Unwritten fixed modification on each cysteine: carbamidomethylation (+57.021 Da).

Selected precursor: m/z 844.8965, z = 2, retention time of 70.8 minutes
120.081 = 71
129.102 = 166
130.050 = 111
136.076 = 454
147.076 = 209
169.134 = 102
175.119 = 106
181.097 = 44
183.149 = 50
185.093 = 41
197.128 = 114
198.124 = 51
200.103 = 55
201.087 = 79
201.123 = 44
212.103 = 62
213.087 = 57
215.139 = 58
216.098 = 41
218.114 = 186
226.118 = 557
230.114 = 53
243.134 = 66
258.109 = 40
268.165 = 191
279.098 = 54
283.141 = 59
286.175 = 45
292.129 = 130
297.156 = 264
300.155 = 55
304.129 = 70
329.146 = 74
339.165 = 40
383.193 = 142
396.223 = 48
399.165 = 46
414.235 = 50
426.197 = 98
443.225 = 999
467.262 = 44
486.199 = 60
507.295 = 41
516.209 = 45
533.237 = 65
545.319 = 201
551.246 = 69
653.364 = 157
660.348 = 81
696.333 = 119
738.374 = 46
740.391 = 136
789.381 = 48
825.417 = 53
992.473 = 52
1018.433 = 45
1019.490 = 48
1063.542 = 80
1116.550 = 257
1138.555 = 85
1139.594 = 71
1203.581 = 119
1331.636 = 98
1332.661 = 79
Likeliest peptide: GTYQTPDWSPLPQAQ - strong
Elemental formula: C76H109N19O25
Matched intensity: 47%
Cleavages seen: 6 of 14
Protein match: Tol-Pal system protein TolB (tolB, Q1D0D0)
Residues: 417-431
Measured neutral mass: 1687.778 Da
Residues the ladder does not order: G1-T5, P6-W8, P10-L11, P12-Q13
Assignments:
m/z 147.076: y1
m/z 218.114: y2
m/z 443.225: y4
m/z 653.364: y6
m/z 740.391: y7
m/z 1138.555: y10
m/z 551.246: b5
m/z 130.050: y1-17
m/z 200.103: y2-18
m/z 201.087: y2-17
m/z 329.146: y3-17
m/z 426.197: y4-17
m/z 304.129: b3-18
m/z 533.237: b5-18
m/z 1018.433: b9-18
m/z 297.156: int. PQA
m/z 399.165: int. PDW
m/z 486.199: int. PDWS
m/z 507.295: int. PLPQA
m/z 696.333: int. PDWSPL
m/z 136.076: Imm-Y

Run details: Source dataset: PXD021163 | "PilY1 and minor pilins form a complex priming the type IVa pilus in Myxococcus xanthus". The origin of the sample is Myxococcus xanthus DK 1622. The protease used was trypsin. The spectra were recorded on Q Exactive.